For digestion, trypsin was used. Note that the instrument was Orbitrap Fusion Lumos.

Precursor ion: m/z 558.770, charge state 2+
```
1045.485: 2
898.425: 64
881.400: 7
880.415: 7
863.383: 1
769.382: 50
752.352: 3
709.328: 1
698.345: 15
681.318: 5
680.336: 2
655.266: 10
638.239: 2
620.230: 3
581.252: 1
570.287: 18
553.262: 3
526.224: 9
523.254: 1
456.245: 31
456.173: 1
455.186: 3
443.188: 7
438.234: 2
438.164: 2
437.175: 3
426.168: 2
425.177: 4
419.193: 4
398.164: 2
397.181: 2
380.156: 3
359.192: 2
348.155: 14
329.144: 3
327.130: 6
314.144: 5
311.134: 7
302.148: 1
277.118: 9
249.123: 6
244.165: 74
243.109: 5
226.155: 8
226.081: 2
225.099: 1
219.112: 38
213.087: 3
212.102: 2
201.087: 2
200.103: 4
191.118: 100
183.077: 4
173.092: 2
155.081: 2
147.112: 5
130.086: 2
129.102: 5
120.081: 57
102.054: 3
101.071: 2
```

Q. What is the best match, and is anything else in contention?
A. AFEAQNPDPK - secure, 99%

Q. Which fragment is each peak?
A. 101.071: Imm-Q, 102.054: Imm-E, 120.081: Imm-F, 129.102: y1-18, 130.086: y1-17, 147.112: y1, 173.092: int EA-28, 183.077: int EA-18, 191.118: a2, 200.103: int AQ, 201.087: int EA, 212.102: int NP, 213.087: int PD, 219.112: b2, 226.155: y2-18, 243.109: int QN, 244.165: y2, 249.123: int FE-28, 277.118: int FE, 311.134: int EAQ-18, 314.144: int AQN, 327.130: int NPD, 329.144: int EAQ, 348.155: b3, 359.192: y3, 419.193: b4, 438.234: y4-18, 443.188: int EAQN, 455.186: int QNPD, 456.245: y4, 523.254: y9^2, 553.262: y5-17, 570.287: y5, 680.336: y6-18, 681.318: y6-17, 698.345: y6, 752.352: y7-17, 769.382: y7, 880.415: y8-18, 881.400: y8-17, 898.425: y8, 1045.485: y9

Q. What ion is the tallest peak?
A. At m/z 191.118 the ion is a2, which denotes the first 2 residues (AF), charge 1+, minus CO.

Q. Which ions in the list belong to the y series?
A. y1, y2, y3, y4, y5, y6, y7, y8 and y9.

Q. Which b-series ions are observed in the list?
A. b2, b3 and b4.